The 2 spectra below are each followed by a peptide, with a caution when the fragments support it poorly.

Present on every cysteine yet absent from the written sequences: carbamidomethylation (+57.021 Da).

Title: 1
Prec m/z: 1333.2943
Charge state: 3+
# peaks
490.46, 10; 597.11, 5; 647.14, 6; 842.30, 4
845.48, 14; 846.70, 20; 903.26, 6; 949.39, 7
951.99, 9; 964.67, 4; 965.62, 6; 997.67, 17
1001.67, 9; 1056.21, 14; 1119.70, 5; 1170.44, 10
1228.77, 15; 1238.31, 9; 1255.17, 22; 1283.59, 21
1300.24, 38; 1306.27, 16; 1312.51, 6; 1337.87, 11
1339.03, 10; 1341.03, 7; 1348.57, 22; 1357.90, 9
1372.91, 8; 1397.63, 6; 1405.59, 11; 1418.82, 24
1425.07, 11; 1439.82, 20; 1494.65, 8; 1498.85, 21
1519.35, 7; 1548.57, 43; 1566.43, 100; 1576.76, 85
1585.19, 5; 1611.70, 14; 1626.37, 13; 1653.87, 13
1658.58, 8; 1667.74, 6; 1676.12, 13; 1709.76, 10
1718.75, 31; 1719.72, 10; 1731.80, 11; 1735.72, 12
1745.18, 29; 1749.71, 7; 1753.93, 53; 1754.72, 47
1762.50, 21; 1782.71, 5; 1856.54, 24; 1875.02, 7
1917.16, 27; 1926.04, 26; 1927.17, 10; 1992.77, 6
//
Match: no confident match
Precursor neutral mass: 3996.861 Da

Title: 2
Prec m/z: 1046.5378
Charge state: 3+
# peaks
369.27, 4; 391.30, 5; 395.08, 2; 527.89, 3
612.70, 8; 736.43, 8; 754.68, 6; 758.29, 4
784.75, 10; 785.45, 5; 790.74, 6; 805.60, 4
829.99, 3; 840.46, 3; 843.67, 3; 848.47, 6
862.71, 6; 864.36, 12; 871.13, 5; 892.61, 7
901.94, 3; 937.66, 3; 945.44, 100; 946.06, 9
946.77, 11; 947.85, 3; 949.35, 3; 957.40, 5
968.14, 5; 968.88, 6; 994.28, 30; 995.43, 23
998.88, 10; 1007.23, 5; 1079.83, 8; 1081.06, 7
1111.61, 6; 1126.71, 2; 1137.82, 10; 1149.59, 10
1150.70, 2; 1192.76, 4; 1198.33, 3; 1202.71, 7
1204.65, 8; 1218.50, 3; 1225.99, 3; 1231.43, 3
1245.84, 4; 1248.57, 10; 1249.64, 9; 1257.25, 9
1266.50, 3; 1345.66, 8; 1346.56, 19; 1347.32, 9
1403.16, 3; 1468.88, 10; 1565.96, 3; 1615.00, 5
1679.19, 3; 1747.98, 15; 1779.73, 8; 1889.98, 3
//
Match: no peptide assigned
Precursor neutral mass: 3136.592 Da

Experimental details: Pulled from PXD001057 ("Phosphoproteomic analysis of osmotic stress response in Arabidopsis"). The specimen is from Arabidopsis thaliana. The instrument was LTQ Orbitrap. Low-resolution MS/MS; allow 0.5 m/z on fragment masses.